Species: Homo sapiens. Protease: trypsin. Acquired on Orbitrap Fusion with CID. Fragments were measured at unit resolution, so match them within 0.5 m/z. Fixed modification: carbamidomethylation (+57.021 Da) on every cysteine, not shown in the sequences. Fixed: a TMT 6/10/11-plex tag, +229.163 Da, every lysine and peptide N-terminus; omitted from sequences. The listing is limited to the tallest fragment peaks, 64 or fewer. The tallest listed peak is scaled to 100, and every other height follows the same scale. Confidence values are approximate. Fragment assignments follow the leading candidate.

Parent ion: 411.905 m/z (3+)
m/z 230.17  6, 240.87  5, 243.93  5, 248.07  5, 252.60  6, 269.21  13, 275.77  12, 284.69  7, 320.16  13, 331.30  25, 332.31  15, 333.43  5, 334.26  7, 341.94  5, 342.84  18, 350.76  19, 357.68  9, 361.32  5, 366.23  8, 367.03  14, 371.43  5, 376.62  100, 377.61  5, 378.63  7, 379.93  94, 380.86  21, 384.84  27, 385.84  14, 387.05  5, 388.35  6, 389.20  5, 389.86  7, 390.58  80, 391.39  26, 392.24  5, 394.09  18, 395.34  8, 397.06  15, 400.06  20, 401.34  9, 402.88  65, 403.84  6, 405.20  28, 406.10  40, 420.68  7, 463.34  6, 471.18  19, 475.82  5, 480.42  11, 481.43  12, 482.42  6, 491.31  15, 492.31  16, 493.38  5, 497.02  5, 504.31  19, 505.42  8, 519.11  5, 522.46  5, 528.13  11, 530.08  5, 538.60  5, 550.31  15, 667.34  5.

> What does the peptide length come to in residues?
It contains 7 residues.

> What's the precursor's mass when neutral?
1232.693 Da, calculated as (m/z − 1.00728) × 3.

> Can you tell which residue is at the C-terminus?
That is lysine (K).

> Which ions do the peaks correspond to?
463.34 → y2 +SK
550.31 → y3 +S
275.77 → y3++
480.42 → b2 +LH
269.21 → b3++ +G
342.84 → b4++ +M[+15.9949]
406.10 → precursor-H2O+++

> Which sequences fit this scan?
LHGM[+15.9949]SSK (strong)